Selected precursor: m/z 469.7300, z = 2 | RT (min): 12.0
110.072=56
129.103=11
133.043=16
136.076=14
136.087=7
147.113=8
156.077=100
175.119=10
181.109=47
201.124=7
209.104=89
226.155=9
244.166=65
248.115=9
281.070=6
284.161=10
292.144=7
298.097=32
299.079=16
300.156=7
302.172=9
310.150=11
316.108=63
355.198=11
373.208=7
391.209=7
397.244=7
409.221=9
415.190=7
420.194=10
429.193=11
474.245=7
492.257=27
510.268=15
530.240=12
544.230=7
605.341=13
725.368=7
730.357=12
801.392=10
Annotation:
y(1) 156.077
y(2) 316.108
y(3) 429.193
y(4) 530.240
y(6) 730.357
y(7) 801.392
b(2) 209.104
b(3) 310.150
b(4) 409.221
b(5) 510.268
y(2)-H2O 298.097
b(3)-H2O 292.144
b(4)-H2O 391.209
b(5)-H2O 492.257
b(6)-H2O 605.341
a(2) 181.109
internal TV 201.124
internal TVT-H2O 284.161
internal TVT 302.172
internal ATVT 373.208
immonium H 110.072
immonium C(cam) 133.043
Proposed sequence: HATVTIC[+57.0215]H
Match confidence: secure
Mods: carbamidomethylation on C7; Formula: C39H63N13O12S; Theoretical neutral mass: 937.4440 Da; Explained intensity: 72%; Bond coverage: 7 of 7; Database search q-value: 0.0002; Observed mass: 937.445 Da

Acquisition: Taxonomy: Moorella thermoacetica ATCC 39073. Experimental condition: strain: ATCC 39073. Digest: trypsin. Acquisition details: instrument Orbitrap Fusion Lumos, fragmentation HCD.